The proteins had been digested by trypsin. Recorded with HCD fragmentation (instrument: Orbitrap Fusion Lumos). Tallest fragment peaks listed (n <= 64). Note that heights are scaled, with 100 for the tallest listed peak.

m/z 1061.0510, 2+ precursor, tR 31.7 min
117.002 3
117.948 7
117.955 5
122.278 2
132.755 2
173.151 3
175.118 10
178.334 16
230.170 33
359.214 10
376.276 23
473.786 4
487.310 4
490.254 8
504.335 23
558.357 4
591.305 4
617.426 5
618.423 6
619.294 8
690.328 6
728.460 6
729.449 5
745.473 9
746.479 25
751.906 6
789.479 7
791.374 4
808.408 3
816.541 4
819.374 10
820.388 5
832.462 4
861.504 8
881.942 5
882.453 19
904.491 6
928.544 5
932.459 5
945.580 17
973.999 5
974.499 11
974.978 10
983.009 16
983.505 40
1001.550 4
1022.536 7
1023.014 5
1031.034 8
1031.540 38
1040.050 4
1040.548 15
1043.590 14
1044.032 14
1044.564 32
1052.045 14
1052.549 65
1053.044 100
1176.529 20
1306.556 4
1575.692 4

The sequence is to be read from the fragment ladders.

Precursor m/z 1061.0510 at 2+ works out to 2120.087 Da neutral mass.

Here is the y series, read from the C-terminus and starting from water plus a proton (19.018):
y1 175.118: +156.100 = R
y(n) 816.541: +641.423 = residues left unassigned
y(n) 945.580: +129.039 = E
What is left from the last y ion to MH+: 1175.51 = residues left unassigned

In the b series, reading runs from the N-terminus and begins at a proton (1.007):
b1 359.214: +358.207 = E with the terminal +229.16
b2 490.254: +131.040 = M
b3 619.294: +129.040 = E
b4 690.328: +71.034 = A
b5 819.374: +129.046 = E
b6 932.459: +113.085 = L/I
b8 1176.529: +244.070 = a mass that would fit D + E, or M(+15.99) + P

Together the steps give (tmt)-EMEAEL{244.070}E{641.423}R, with each open stretch written as its mass. I and L are not distinguished.

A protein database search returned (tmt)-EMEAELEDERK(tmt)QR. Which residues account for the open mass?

244.070 Da is ED, whose residues add up to 244.070.
641.423 Da is RK(tmt)Q, whose residues add up to 641.418.
Whole peptide: calculated 2120.094 Da, measured 2120.087.

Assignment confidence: 99%
Peaks accounted for:
- y1, 175.118
- intact tag, 230.170
- b1, 359.214
- b2, 490.254
- a3, 591.305
- b3, 619.294
- b4, 690.328
- y10++, 751.906
- y4, 816.541
- b5, 819.374
- y12++, 881.942
- y5-NH3, 928.544
- b6, 932.459
- y5, 945.580
- b12++, 973.999
- b12++ isotope, 974.499
- y6-NH3, 1043.590
- precursor-H2O++, 1052.045
- precursor-NH3++, 1052.549
- precursor-NH3++ isotope, 1053.044
- b8, 1176.529